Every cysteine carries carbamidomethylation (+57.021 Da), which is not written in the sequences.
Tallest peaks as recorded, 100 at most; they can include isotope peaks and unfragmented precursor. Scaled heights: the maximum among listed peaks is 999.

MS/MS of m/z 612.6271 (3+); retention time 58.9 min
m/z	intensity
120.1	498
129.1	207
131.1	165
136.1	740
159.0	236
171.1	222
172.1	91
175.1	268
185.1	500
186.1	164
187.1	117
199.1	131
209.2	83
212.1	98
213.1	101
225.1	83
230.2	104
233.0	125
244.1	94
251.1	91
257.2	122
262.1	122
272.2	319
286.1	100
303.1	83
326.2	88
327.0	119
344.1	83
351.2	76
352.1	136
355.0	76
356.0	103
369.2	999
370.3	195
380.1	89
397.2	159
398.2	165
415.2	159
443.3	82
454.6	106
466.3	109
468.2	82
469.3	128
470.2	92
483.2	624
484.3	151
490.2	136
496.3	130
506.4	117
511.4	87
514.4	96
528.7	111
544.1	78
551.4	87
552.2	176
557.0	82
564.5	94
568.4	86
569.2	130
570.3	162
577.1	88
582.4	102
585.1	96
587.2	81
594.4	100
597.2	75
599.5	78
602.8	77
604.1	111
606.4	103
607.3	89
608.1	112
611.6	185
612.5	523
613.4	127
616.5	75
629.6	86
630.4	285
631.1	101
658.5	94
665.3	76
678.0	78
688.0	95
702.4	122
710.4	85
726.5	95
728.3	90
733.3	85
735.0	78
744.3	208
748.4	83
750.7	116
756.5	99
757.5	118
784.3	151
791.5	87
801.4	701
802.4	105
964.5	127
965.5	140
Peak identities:
- y1 +R, 175.1
- y2 +P, 272.2
- y3 +P, 369.2
- y3++, 185.1
- y4 +N, 483.2
- y5 +F, 630.4
- y6 +N, 744.3
- y7 +G, 801.4
- y8 +Y, 964.5
- b2 +SA, 159.0
- b3 +A, 230.2
- b4 +N, 344.1
- b5 +A, 415.2
- y3-H2O, 351.2
- y3-NH3, 352.1
- y11-H2O++, 616.5
- b3-H2O, 212.1
- b5-H2O, 397.2
- b5-NH3, 398.2
- b6-H2O, 468.2
- b7-H2O or y10++, 569.2
- imm F, 120.1
- imm Y, 136.1
- y3 M+1, 370.3
- y4 M+1, 484.3
- y7 M+1, 802.4
Ranked matches:
1. SAANAATLGDYGNFNPPR	99%
PTMs: none | Molecular formula: C79H118N24O27 | Calculated mass: 1834.8598 Da | Error: -0.2 ppm | Explained intensity: 46% | Backbone bonds with an ion: 12 of 17 | Stretches of unproven order: S1-A2, A6-D10

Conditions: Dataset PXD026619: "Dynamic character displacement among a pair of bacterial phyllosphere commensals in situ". Species in the dataset: Rhizobium sp. Leaf68 and Sphingomonas sp. Leaf257. Cell pellets lysed in urea with sonication, reduced, alkylated, trypsin digested, C18 desalted; analysed by nanoUPLC on Orbitrap Fusion Tribrid, 3% ACN/0.1% FA resolubilization. The protease here was trypsin. Measured on Orbitrap Fusion (HCD). Fragments were measured at unit resolution, so match them within 0.5 m/z.